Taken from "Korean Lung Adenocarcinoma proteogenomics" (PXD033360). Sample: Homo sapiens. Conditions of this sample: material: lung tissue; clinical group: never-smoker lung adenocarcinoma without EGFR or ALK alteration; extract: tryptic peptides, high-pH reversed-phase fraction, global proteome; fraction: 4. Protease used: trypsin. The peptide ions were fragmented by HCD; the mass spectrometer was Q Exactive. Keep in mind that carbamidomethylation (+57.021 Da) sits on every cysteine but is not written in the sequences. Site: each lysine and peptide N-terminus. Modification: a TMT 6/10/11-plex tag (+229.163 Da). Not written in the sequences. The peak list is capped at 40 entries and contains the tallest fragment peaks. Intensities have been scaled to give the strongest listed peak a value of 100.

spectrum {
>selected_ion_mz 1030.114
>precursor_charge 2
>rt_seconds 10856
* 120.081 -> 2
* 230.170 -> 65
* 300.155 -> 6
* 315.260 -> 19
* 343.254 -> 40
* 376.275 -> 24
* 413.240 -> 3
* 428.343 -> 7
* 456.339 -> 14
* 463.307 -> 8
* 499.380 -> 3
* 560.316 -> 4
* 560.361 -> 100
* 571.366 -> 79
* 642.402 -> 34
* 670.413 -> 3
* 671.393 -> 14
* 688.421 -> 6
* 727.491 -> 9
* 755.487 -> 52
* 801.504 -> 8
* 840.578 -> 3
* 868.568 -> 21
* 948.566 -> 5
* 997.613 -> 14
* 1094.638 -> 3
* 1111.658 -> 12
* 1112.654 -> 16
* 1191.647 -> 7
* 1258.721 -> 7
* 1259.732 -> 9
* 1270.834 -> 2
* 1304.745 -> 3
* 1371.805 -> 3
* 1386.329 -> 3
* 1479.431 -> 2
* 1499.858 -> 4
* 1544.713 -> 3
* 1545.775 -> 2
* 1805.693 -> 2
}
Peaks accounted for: {"120.081": "imm F", "230.170": "tag ion", "300.155": "int. IDA", "315.260": "a1", "343.254": "b1", "376.275": "y1", "413.240": "int. IDAL", "428.343": "a2", "456.339": "b2", "463.307": "y2", "560.361": "y3", "571.366": "b3", "642.402": "b4", "670.413": "y4-H2O", "671.393": "y4-NH3", "688.421": "y4", "727.491": "a5", "755.487": "b5", "801.504": "y5", "840.578": "a6", "868.568": "b6", "948.566": "y6", "997.613": "b7", "1094.638": "b8-NH3", "1111.658": "b8", "1112.654": "b8+i", "1191.647": "y8", "1258.721": "b9", "1259.732": "b9+i", "1304.745": "y9", "1371.805": "b10", "1499.858": "b11"}
First choice: LIDALIENFLQPSK
Probability: 99%
Modifications: only the fixed ones | Calculated monoisotopic mass: 2058.2131 Da | Matched intensity: 96% | Bonds covered: 13 of 13 | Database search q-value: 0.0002 | From protein: Glucose 1,6-bisphosphate synthase (PGM2L1, Q6PCE3) | Observed mass: 2058.213 Da